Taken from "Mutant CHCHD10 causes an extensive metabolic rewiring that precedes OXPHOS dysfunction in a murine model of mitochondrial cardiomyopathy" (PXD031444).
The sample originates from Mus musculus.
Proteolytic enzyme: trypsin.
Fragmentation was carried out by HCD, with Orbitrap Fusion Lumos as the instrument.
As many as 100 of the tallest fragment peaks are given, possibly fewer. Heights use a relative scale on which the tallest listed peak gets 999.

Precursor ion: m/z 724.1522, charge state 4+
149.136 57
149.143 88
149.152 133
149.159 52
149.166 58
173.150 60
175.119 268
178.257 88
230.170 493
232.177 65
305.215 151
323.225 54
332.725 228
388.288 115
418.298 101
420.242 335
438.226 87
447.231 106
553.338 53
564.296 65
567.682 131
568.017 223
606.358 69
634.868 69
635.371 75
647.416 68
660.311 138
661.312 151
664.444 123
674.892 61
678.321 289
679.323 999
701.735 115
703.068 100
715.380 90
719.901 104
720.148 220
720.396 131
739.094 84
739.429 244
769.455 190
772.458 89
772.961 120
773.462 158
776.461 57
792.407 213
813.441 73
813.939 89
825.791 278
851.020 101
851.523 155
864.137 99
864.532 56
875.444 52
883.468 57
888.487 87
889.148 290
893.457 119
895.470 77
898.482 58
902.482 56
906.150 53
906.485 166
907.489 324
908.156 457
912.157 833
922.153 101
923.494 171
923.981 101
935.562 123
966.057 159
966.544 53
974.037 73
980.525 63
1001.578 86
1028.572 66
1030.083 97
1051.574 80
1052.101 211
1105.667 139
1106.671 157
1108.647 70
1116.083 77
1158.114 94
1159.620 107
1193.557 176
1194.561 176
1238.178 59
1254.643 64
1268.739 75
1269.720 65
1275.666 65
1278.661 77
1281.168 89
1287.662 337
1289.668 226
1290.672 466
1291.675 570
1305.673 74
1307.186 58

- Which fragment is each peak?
  175.119 is y1, 664.444 is y3, 332.725 is y3 2+, 864.532 is y5, 935.562 is y6, 1105.667 is y8, 553.338 is y8 2+, 1268.739 is y9, 634.868 is y9 2+, 851.020 is y10 2+, 567.682 is y10 3+, 739.094 is y15 3+, 420.242 is b1, 564.296 is b3, 679.323 is b4, 792.407 is b5, 893.457 is b6, 1193.557 is b9, 813.441 is b10 2+, 647.416 is y3-NH3, 776.461 is y4-NH3, 661.312 is b4-H2O, 875.444 is b6-H2O, 719.901 is precursor-NH3 4+, 305.215 is tag ion, 568.017 is y10 3+ M+1, 635.371 is y9 2+ M+1, 720.148 is precursor-NH3 4+ M+1, 720.396 is precursor-NH3 4+ M+2, 813.939 is b10 2+ M+1, 851.523 is y10 2+ M+1, 1106.671 is y8 M+1, 1194.561 is b9 M+1

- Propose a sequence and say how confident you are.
  (+304.21)-DGSDITANDK(+304.21)YGLAAEGK(+304.21)R, probability 0.99

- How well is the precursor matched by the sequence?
  The calculated m/z equals 724.1513; accordingly, the error equals +1.2 ppm.

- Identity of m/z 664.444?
  At m/z 664.444 the ion is y3, which denotes the last 3 residues (GKR), charge 1+.

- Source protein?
  Myosin-binding protein C, cardiac-type (Mybpc3, O70468), residues 45 to 63.

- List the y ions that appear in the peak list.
  y1, y3, y5, y6, y8, y9, y10 and y15.